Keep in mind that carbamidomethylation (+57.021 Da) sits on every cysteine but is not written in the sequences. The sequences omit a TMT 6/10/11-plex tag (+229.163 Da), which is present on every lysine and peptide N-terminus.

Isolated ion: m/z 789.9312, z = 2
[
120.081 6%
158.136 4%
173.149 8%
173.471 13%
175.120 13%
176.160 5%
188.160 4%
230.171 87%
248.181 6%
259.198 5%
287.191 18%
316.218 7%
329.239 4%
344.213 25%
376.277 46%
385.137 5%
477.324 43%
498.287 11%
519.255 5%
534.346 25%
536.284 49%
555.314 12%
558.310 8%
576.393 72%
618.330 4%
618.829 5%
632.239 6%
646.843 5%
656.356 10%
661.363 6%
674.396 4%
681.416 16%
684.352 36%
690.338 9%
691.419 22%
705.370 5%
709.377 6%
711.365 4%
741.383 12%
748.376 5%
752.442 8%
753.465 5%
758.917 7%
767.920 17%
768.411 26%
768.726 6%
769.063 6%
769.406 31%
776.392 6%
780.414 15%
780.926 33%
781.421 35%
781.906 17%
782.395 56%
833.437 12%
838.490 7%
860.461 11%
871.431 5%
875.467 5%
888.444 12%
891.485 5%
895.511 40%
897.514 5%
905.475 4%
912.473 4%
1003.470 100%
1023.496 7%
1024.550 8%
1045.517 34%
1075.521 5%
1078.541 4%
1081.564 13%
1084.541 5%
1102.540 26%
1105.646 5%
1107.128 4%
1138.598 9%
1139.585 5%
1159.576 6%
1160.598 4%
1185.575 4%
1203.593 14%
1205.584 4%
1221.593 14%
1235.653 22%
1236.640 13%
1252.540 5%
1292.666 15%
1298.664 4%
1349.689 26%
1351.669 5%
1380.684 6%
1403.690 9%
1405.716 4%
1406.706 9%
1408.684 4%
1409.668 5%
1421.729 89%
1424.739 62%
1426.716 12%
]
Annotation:
376.28 y1+ +K
477.32 y2+ +T
576.39 y3+ +V
691.42 y4+ +D
838.49 y5+ +F
895.51 y6+ +G
1024.55 y7+ +E
1081.56 y8+ +G
1138.60 y9+ +G
1235.65 y10+ +P
618.33 y10++
1292.67 y11+ +G
646.84 y11++
287.19 b1+ +G
344.21 b2+ +G
498.29 b4+ +PG
555.31 b5+ +G
684.35 b6+ +E
741.38 b7+ +G
888.44 b8+ +F
1003.47 b9+ +D
1102.54 b10+ +V
1203.59 b11+ +T
674.40 y4-NH3+
1084.54 b10-H2O+
1185.58 b11-H2O+
259.20 a1+
316.22 a2+
656.36 a6+
780.93 parent-H2O++
781.42 parent-NH3++
120.08 imm(F)
230.17 whole tag
618.83 y10++ 13C
Best candidate: GGPGGEGFDVTK (high, 99%)
Formula: C64[13C]8H113N15[15N]2O22
Theoretical neutral mass: 1577.8455 Da
Precursor mass error: +1.5 ppm
Matched intensity: 49%
Bonds covered: 11 of 11
Measured neutral mass: 1577.848 Da
Residues whose order the peaks leave open: none
Probably co-isolated: VNDFQPDPYTR, 2+, precursor 790.90. Ions: y1+ 175.12, y4+ 536.28, b3+ 558.31, b5+ 833.44, y8+ 1023.50, b7+ 1045.52

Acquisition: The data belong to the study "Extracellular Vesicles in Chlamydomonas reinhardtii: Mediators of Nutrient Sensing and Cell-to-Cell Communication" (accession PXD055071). Sample species: Chlamydomonas reinhardtii. Recorded for this sample: material: extracellular vesicles from culture medium. Proteolytic enzyme: trypsin. Tandem mass spectra were obtained on Orbitrap Fusion by means of HCD fragmentation.